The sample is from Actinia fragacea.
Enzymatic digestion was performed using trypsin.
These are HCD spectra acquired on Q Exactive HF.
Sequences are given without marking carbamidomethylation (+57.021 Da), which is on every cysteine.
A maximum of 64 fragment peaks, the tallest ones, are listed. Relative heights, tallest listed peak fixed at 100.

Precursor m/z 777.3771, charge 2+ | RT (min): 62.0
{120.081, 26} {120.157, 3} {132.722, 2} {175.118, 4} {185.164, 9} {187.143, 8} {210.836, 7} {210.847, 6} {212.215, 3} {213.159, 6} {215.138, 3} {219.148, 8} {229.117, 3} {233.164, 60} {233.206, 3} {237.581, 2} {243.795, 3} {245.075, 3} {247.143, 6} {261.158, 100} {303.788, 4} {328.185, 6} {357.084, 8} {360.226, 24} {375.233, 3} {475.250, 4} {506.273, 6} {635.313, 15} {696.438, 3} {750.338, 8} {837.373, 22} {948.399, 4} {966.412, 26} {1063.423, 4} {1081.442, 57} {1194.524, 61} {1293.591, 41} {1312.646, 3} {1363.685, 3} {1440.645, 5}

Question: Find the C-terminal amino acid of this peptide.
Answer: Arginine (R)

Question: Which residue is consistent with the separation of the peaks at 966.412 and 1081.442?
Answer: The spacing comes out at 115.030. That corresponds to aspartate (D), residue mass 115.027.

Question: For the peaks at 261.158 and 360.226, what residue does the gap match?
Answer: The step is 99.068; valine (V) has residue mass 99.068 and matches it.

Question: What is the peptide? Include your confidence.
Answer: IFVLDESDEMLSR
Chance of being right: 99%

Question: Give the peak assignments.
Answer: y1+ +R 175.118 | y3+ +LS 375.233 | y4+ +M 506.273 | y5+ +E 635.313 | y6+ +D 750.338 | y7+ +S 837.373 | y8+ +E 966.412 | y9+ +D 1081.442 | y10+ +L 1194.524 | y11+ +V 1293.591 | b2+ +IF 261.158 | b3+ +V 360.226 | y8-H2O+ 948.399 | y9-H2O+ 1063.423 | a2+ 233.164 | VL-CO internal 185.164 | VL internal 213.159 | FV-CO internal 219.148 | LD internal 229.117 | DE internal 245.075 | FV internal 247.143 | VLD internal 328.185 | FVLD internal 475.250 | Imm-F 120.081